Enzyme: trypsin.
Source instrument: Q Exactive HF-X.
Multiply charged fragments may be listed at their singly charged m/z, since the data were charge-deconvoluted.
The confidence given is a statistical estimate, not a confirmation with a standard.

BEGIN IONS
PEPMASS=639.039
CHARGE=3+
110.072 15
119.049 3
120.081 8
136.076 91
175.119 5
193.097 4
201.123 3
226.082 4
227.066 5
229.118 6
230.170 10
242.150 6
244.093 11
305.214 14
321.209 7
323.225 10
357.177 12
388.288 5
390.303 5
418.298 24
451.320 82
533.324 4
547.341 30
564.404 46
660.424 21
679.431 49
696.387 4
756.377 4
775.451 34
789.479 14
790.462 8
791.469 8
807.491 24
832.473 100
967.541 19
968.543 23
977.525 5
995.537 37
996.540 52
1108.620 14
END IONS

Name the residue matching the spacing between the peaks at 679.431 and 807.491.
Spacing 128.060 -> glutamine (Q), residue mass 128.059.

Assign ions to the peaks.
451.320,y1 +K(+304.21)
564.404,y2 +L
679.431,y3 +D
807.491,y4 +Q
418.298,b1 +(+304.21)-L
547.341,b2 +E
660.424,b3 +L
775.451,b4 +D
832.473,b5 +G
995.537,b6 +Y
1108.620,b7 +I
789.479,y4-H2O
790.462,y4-NH3
977.525,b6-H2O
390.303,a1
967.541,a6
201.123,LD-CO internal
229.118,LD internal
242.150,IQ internal
244.093,QD internal
357.177,IQD internal
136.076,imm(Y)
305.214,cleaved tag
791.469,y4-NH3 M+1

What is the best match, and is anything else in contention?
{"(+304.21)-LELDGYIQDLK(+304.21)": 0.99}

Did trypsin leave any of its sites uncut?
No missed cleavages.